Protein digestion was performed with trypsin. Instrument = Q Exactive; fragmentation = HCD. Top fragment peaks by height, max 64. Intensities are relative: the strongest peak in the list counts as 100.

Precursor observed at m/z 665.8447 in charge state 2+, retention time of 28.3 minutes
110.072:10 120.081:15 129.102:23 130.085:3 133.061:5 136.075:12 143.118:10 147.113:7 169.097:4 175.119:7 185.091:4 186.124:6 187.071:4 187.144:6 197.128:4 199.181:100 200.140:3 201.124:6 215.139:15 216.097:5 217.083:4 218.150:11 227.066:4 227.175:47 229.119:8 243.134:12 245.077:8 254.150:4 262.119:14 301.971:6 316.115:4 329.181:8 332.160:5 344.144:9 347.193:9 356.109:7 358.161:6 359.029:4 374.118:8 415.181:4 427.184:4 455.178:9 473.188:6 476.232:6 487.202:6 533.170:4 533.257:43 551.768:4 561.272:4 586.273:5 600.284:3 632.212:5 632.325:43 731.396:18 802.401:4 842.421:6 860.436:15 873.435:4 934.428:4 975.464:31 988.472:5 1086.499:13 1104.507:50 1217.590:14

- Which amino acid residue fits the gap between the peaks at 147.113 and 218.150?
  gap=71.037; residue=alanine (A); residue mass=71.037

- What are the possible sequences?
  ILEDEVVGEEAK
Estimated confidence: high

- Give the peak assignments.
  y1-H2O = 129.102; y1-NH3 = 130.085; y1 = 147.113; internal-GE = 187.071; a2 = 199.181; y2-H2O = 200.140; y2-NH3 = 201.124; internal-LE-CO = 215.139; internal-ED-CO = 217.083; y2 = 218.150; internal-ED-H2O = 227.066; b2 = 227.175; internal-EV = 229.119; internal-LE = 243.134; internal-ED = 245.077; internal-GEE = 316.115; y3-H2O = 329.181; internal-DEV = 344.144; y3 = 347.193; internal-EDE-H2O = 356.109; internal-LED = 358.161; internal-EDE = 374.118; internal-VGEE = 415.181; internal-EDEV = 473.188; y4 = 476.232; internal-LEDE = 487.202; y5 = 533.257; b5 = 600.284; y6 = 632.325; y7 = 731.396; y8-H2O = 842.421; y8 = 860.436; y9 = 975.464; y10-H2O = 1086.499; y10 = 1104.507; y11 = 1217.590

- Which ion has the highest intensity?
  What appears at m/z 199.181 is a2, namely the first 2 residues (IL), charge 1+, minus CO.

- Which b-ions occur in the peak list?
  b2 and b5.